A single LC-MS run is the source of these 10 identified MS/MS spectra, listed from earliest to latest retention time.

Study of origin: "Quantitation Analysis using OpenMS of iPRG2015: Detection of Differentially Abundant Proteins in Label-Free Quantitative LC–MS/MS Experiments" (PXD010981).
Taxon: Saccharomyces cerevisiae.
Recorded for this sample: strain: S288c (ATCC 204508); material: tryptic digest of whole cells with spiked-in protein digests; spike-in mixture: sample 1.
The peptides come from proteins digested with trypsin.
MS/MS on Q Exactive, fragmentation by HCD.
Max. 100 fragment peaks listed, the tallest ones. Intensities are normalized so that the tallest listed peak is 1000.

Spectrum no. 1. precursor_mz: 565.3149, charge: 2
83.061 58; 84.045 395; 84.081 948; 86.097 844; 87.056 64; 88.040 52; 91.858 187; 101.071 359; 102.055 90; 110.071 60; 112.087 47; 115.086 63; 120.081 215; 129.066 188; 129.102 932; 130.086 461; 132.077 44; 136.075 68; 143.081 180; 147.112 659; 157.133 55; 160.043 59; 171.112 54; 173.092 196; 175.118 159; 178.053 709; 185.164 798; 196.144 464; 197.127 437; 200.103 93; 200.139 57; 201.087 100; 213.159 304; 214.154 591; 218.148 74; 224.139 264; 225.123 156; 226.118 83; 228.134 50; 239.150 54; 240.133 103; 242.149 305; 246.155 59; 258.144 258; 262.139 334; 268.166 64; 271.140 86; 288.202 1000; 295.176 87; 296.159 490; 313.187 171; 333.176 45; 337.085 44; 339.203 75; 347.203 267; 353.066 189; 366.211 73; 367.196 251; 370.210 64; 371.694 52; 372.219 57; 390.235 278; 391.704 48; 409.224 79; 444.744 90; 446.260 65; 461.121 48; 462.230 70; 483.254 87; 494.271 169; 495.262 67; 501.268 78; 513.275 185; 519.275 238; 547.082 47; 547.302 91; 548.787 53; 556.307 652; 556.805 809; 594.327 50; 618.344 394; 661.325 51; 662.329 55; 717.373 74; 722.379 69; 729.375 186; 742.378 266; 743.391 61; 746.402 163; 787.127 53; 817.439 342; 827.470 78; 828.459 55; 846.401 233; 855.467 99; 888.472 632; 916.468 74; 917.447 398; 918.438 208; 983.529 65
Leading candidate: QLAAQVEKDK (prob. 99%)
Fragment ions: K-NH3 immonium = 84.081 | y1-H2O+ = 129.102 | L/I immonium = 86.097 | p-NH3++ = 556.805 | y1+ = 147.112 | p-H2O++ = 556.307 | y8+ = 888.472 | a2+ = 214.154 | b3-NH3+ = 296.159 | y1-NH3+ = 130.086 | E-H2O immonium = 84.045 | y5+ = 618.344 | a1+ = 101.071 | y7+ = 817.439 | y2+ = 262.139 | b2+ = 242.149 | y3+ = 390.235 | b2-H2O+ = 224.139 | int. EK = 258.144 | b4-NH3+ = 367.196 | y4+ = 519.275 | y6-NH3+ = 729.375 | int. AA = 143.081 | b3+ = 313.187 | b5-H2O+ = 494.271 | y6+ = 746.402 | b2-NH3+ = 225.123 | int. EK-H2O = 240.133 | int. AQ = 200.103 | E immonium = 102.055 | y8++ = 444.744 | b9-H2O++ = 483.254 | b3-H2O+ = 295.176 | int. AAQ = 271.140 | y7++ = 409.224 | y4-H2O+ = 501.268 | b4-H2O+ = 366.211 | b7-H2O+ = 722.379 | int. AAQV = 370.210 | int. AA-CO = 115.086 | y3-H2O+ = 372.219 | int. QV-CO = 200.139 | D immonium = 88.040 | int. QV = 228.134 | b6-NH3+ = 594.327

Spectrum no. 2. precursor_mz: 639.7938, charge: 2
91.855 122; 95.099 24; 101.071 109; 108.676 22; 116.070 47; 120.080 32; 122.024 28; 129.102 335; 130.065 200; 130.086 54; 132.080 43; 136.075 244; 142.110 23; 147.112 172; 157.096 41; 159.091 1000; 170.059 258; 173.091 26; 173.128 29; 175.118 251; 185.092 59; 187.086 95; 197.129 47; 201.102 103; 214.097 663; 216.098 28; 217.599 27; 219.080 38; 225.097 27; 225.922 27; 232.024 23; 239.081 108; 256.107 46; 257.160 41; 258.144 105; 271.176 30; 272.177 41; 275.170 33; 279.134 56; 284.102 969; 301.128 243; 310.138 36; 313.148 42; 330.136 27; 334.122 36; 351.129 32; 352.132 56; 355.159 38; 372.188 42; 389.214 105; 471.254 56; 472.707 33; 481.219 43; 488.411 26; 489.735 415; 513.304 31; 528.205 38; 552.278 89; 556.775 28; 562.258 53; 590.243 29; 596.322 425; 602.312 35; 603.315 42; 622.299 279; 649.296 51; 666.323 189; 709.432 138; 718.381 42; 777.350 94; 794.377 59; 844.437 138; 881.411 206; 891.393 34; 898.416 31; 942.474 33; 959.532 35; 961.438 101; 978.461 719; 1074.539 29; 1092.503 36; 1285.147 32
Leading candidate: WNPSQNYNQK (prob. 99%)
Fragment ions: W immonium = 159.091 | b2-NH3+ = 284.102 | y8+ = 978.461 | y8++ = 489.735 | y1-H2O+ = 129.102 | Y immonium = 136.075 | b2+ = 301.128 | y7+ = 881.411 | y5+ = 666.323 | y1+ = 147.112 | Q immonium = 101.071 | y2-NH3+ = 258.144 | y3+ = 389.214 | y8-NH3+ = 961.438 | y6-NH3+ = 777.350 | y4+ = 552.278 | int. PS = 185.092 | y6+ = 794.377 | y1-NH3+ = 130.086 | y5-NH3+ = 649.296 | y8-NH3++ = 481.219 | y3-NH3+ = 372.188 | int. PSQ = 313.148 | y2-H2O+ = 257.160 | int. PS-CO = 157.096 | y9+ = 1092.503 | y2+ = 275.170 | int. SQ = 216.098

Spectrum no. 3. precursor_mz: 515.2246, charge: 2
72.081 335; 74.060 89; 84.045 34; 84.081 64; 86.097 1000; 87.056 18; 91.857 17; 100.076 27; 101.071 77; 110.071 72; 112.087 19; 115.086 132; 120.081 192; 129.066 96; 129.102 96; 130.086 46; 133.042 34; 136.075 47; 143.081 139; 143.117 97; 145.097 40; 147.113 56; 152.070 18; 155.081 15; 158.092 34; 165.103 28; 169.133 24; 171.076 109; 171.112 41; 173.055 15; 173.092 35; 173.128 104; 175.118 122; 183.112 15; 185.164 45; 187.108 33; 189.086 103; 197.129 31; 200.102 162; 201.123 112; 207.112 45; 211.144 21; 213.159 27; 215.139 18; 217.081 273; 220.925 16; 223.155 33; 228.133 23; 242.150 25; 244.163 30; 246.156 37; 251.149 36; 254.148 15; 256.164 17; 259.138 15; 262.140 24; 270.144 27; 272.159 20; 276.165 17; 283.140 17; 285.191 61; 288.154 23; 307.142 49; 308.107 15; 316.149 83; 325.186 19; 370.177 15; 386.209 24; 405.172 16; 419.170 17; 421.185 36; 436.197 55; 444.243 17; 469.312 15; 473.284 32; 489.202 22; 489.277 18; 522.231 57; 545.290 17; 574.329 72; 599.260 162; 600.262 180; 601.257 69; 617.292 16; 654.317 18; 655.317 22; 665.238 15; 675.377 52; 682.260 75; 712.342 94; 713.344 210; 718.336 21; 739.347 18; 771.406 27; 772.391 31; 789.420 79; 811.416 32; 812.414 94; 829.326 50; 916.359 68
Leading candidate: ISFC(+57.02)TNC(+57.02)K (prob. 99%)
Fragment ions: L/I immonium = 86.097 | F immonium = 120.081 | b2+ = 201.123 | a2+ = 173.128 | y1-H2O+ = 129.102 | T immonium = 74.060 | y5+ = 682.260 | y7+ = 916.359 | K-NH3 immonium = 84.081 | y4+ = 522.231 | y1+ = 147.113 | y6+ = 829.326 | y2+ = 307.142 | y1-NH3+ = 130.086 | y3+ = 421.185 | C(cam) immonium = 133.042 | N immonium = 87.056 | b2-H2O+ = 183.112 | y5-NH3+ = 665.238
Likely also present: TDVLYC(+57.02)TR, charge 2, m/z 514.25; its peaks: y1+ = 175.118 | b2+ = 217.081 | y2+ = 276.165 | b3+ = 316.149 | y3+ = 436.197 | y4+ = 599.260 | y5+ = 712.342

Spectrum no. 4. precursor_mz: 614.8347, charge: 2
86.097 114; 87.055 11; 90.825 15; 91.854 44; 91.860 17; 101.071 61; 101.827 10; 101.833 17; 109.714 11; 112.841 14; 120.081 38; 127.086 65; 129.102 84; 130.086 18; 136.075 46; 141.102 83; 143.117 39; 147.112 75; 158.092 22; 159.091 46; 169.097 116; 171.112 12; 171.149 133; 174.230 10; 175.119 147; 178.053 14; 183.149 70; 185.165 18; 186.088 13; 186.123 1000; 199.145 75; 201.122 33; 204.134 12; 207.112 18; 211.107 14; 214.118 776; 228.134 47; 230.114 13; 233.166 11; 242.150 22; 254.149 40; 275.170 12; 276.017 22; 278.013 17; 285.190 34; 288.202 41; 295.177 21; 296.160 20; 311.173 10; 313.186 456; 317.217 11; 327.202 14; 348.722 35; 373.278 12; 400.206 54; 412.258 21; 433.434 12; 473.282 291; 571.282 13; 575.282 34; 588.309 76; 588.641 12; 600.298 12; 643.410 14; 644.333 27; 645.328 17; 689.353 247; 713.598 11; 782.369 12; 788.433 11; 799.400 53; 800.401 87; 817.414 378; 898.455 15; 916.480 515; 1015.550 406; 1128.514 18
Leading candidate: NVVVQTDGQLR (prob. 99%)
Fragment ions: a2+ = 186.123 | b2+ = 214.118 | y8+ = 916.480 | b3+ = 313.186 | y9+ = 1015.550 | y7+ = 817.414 | y4+ = 473.282 | y6+ = 689.353 | y1+ = 175.119 | int. VV-CO = 171.149 | L/I immonium = 86.097 | y5+ = 588.309 | int. VV = 199.145 | Q immonium = 101.071 | y7-H2O++ = 400.206 | y7-H2O+ = 799.400 | int. VQ = 228.134 | y2+ = 288.202 | a3+ = 285.190 | int. QL = 242.150 | y1-NH3+ = 158.092 | b3-H2O+ = 295.177 | b4+ = 412.258 | b3-NH3+ = 296.160 | int. VVQ = 327.202 | y5-NH3+ = 571.282 | int. GQ = 186.088 | int. QT = 230.114 | a1+ = 87.055

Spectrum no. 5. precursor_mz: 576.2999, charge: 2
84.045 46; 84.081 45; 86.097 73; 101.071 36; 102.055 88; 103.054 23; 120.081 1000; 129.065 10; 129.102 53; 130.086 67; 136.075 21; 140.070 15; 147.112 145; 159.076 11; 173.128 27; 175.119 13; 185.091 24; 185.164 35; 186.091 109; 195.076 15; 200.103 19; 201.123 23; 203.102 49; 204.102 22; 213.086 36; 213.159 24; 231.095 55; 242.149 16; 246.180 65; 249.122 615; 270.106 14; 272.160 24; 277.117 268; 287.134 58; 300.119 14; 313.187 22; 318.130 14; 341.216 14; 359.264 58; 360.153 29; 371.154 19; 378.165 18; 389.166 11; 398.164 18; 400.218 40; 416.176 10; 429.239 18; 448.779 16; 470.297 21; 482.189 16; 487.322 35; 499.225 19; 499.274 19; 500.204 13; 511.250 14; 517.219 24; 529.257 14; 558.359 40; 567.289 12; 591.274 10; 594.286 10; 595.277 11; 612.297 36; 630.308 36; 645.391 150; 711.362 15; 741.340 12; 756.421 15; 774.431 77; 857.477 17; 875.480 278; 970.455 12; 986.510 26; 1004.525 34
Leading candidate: FETESAQLVK (prob. 99%)
Fragment ions: F immonium = 120.081 | a2+ = 249.122 | y8+ = 875.480 | b2+ = 277.117 | y6+ = 645.391 | y1+ = 147.112 | E immonium = 102.055 | y7+ = 774.431 | L/I immonium = 86.097 | y1-NH3+ = 130.086 | y2+ = 246.180 | y3+ = 359.264 | int. SAQ = 287.134 | int. ET = 231.095 | y1-H2O+ = 129.102 | int. ET-CO = 203.102 | E-H2O immonium = 84.045 | K-NH3 immonium = 84.081 | y5+ = 558.359 | int. SAQL = 400.218 | int. ET-H2O = 213.086 | Q immonium = 101.071 | y4+ = 487.322 | int. LV-CO = 185.164 | y9+ = 1004.525 | b3-H2O+ = 360.153 | y9-H2O+ = 986.510 | int. LV = 213.159 | int. AQL = 313.187 | y4-NH3+ = 470.297 | int. AQ = 200.103 | y8-H2O++ = 429.239 | b3+ = 378.165 | y8-H2O+ = 857.477 | int. QL = 242.149 | y7-H2O+ = 756.421 | int. QLV = 341.216 | int. TES = 318.130 | int. TES-H2O = 300.119 | p-H2O++ = 567.289 | int. SA = 159.076 | int. TESA = 389.166 | int. ESAQ = 416.176

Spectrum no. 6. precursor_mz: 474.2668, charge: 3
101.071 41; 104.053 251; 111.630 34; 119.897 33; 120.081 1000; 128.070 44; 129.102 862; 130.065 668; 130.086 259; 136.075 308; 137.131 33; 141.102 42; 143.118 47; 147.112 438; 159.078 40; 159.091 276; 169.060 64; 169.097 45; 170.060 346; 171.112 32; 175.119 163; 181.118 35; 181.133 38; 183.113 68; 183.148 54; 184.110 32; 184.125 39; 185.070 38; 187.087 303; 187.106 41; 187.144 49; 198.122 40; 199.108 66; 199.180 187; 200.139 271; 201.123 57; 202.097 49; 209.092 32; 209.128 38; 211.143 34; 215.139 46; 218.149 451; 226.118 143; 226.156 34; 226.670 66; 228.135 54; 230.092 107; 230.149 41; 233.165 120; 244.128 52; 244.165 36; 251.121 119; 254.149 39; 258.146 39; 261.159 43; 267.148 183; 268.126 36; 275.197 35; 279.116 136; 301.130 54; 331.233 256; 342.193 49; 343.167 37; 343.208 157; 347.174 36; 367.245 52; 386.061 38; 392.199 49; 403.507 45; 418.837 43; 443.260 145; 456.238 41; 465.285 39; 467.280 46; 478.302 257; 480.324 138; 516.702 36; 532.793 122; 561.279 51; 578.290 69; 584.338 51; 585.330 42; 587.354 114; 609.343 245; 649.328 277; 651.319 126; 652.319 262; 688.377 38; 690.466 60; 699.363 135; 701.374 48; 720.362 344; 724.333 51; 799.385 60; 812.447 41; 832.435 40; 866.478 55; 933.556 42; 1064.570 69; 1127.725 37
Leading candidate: LDKPTSGLMFLAK (prob. 99%)
Fragment ions: F immonium = 120.081 | y1-H2O+ = 129.102 | y2+ = 218.149 | y1+ = 147.112 | y2-H2O+ = 200.139 | y1-NH3+ = 130.086 | y4+ = 478.302 | y3+ = 331.233 | M immonium = 104.053 | y5+ = 609.343 | b7+ = 699.363 | y10++ = 532.793 | y10+ = 1064.570 | a2+ = 201.123 | y8+ = 866.478 | int. LMF = 392.199 | b8+ = 812.447 | int. SGL = 258.146

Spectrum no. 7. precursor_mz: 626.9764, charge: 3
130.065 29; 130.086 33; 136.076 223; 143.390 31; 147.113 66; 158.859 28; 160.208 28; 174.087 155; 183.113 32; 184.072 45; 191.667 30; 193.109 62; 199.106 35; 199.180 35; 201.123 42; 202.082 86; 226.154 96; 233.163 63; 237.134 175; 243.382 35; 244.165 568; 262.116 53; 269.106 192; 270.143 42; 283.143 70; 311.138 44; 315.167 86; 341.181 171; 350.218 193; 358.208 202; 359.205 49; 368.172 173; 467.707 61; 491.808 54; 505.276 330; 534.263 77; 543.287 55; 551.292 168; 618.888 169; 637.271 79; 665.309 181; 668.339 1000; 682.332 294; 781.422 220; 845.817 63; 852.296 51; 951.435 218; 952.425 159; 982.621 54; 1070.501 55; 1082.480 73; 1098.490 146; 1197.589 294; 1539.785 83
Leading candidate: NSIVHMPGDFIYFNPK (prob. 99%)
Fragment ions: y5+ = 668.339 | y2+ = 244.165 | y4+ = 505.276 | y10+ = 1197.589 | b6+ = 682.332 | Y immonium = 136.076 | y6+ = 781.422 | b9+ = 951.435 | y3+ = 358.208 | int. IVH = 350.218 | int. HM = 269.106 | b6-NH3+ = 665.309 | int. VH = 237.134 | int. VHM = 368.172 | y3-NH3+ = 341.181 | b5+ = 551.292 | a2+ = 174.087 | y2-H2O+ = 226.154 | b2+ = 202.082 | b3+ = 315.167 | b5-NH3+ = 534.263 | int. YF-CO = 283.143 | y1+ = 147.113 | b9-NH3++ = 467.707 | int. FN = 262.116 | b2-H2O+ = 184.072 | int. YF = 311.138 | int. SI = 201.123 | y1-NH3+ = 130.086 | int. SI-H2O = 183.113

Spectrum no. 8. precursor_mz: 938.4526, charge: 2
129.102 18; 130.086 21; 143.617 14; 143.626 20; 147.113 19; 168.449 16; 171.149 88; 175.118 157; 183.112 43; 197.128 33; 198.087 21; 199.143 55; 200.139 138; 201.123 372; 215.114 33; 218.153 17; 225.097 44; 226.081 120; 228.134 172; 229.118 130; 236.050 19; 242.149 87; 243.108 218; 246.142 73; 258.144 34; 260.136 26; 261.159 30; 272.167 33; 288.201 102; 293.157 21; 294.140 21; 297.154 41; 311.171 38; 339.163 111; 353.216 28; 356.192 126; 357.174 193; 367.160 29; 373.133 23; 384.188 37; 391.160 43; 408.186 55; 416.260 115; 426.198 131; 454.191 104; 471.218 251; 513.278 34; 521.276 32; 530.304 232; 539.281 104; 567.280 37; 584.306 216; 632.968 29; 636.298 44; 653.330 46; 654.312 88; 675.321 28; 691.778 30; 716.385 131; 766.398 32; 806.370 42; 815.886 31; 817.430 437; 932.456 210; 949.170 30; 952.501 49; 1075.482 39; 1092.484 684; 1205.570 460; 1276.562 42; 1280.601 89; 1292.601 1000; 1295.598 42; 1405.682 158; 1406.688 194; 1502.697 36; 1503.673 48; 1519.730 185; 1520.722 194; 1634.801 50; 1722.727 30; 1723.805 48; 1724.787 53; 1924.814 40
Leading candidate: DLQNLSIC(+57.02)DTWNQLR (prob. 99%)
Fragment ions: y10+ = 1292.601 | y8+ = 1092.484 | y9+ = 1205.570 | y6+ = 817.430 | a2+ = 201.123 | b4+ = 471.218 | y4+ = 530.304 | int. QN = 243.108 | b5+ = 584.306 | y7+ = 932.456 | y12+ isotope = 1520.722 | y11+ isotope = 1406.688 | b3+ = 357.174 | y12+ = 1519.730 | int. NL = 228.134 | y11+ = 1405.682 | y1+ = 175.118 | int. NL-CO = 200.139 | y5+ = 716.385 | b2+ = 229.118 | int. LQN = 356.192 | y3+ = 416.260 | b3-H2O+ = 339.163 | b4-NH3+ = 454.191 | y2+ = 288.201 | b6-NH3+ = 654.312 | int. LQ = 242.149 | b6-H2O+ = 653.330 | b5-NH3+ = 567.280 | y12-NH3+ = 1502.697 | y4-NH3+ = 513.278 | int. QN-CO = 215.114 | y13-NH3++ = 815.886

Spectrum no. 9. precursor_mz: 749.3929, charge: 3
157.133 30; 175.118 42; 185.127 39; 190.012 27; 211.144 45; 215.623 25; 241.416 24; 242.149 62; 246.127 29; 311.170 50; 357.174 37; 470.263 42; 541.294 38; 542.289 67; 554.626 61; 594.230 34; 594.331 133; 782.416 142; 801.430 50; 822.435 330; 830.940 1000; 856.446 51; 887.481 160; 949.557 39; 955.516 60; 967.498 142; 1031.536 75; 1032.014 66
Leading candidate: ALGAC(+57.02)IPPISFFSSLRPQER (prob. 90%)
Fragment ions: y14++ = 830.940 | y14-NH3++ = 822.435 | y15++ = 887.481 | y16++ = 967.498 | y13++ = 782.416 | y18++ = 1031.536 | b3+ = 242.149 | int. IP = 211.144 | y1+ = 175.118 | b2+ = 185.127 | a2+ = 157.133

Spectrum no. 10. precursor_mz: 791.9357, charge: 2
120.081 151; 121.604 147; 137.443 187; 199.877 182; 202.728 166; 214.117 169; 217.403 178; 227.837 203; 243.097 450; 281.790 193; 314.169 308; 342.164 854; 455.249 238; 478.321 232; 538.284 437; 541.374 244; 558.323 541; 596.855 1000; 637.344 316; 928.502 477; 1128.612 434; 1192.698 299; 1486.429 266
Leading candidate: (+42.01)-AEVLTVLEQPNSIK (prob. 90%)
Fragment ions: b3+ = 342.164 | y5+ = 558.323 | y8+ = 928.502 | b2+ = 243.097 | b5-H2O+ = 538.284 | y10+ = 1128.612 | b6-H2O+ = 637.344 | a3+ = 314.169 | b4+ = 455.249